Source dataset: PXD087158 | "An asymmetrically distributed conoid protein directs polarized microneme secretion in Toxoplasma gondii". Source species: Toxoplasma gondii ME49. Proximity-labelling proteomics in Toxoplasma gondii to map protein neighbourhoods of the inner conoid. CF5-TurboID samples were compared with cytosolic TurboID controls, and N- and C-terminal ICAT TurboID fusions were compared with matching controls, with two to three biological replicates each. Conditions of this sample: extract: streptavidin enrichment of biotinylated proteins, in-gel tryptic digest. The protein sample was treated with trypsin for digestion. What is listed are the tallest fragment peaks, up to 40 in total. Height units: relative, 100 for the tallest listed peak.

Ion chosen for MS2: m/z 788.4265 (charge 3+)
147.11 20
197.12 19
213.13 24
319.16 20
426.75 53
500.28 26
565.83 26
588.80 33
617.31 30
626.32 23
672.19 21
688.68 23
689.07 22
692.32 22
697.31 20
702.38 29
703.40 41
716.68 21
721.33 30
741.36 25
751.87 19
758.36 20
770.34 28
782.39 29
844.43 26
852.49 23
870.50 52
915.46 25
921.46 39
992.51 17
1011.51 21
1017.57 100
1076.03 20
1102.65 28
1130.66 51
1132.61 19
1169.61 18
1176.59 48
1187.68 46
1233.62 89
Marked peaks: 147.11 is y1, 319.16 is y3, 426.75 is b8-H2O++, 565.83 is b10++, 588.80 is y12++, 617.31 is y13++, 852.49 is b8-H2O, 870.50 is b8, 992.51 is y10, 1017.57 is b9, 1130.66 is b10, 1169.61 is y13-CH4SO, 1176.59 is y12, 1187.68 is b11, 1233.62 is y13
Likeliest peptide: RLSELGITFIGPSATVM[Oxidation]AALGDK, highly likely
Monoisotopic mass: 2362.2566 Da; Precursor error: +0.4 ppm; Matched intensity: 50%; Backbone bonds with an ion: 7 of 22; Protein match: Acetyl-CoA carboxylase ACC1 (ACC1, S8FE00); Organism: Toxoplasma gondii; Measured neutral mass: 2362.258 Da